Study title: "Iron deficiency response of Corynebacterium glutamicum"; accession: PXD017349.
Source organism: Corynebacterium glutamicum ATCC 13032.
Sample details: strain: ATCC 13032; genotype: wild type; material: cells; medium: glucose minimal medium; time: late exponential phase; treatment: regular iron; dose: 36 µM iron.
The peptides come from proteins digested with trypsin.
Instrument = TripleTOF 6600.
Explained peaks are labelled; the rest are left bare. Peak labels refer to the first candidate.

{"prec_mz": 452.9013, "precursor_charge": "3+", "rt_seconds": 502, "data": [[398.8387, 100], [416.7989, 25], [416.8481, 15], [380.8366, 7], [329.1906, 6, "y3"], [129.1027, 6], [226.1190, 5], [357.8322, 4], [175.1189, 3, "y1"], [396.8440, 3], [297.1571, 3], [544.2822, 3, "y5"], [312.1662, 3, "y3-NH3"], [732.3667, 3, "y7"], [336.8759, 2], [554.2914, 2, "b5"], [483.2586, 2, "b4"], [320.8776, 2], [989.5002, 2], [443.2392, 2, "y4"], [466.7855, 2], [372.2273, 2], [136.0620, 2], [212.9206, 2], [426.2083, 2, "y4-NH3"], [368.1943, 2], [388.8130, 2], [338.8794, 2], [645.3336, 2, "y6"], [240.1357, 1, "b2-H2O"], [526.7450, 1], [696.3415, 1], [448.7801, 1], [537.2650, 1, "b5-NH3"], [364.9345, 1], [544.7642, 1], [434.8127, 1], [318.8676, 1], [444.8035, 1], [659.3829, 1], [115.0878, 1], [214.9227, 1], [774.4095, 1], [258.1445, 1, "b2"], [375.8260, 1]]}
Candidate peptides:
1. KEPQAASTTNPGR, probability 0.90
Modified residues: none | Monoisotopic mass: 1355.6793 Da | Error: +2.0 ppm | Explained intensity: 14% | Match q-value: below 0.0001 | Precursor neutral mass: 1355.682 Da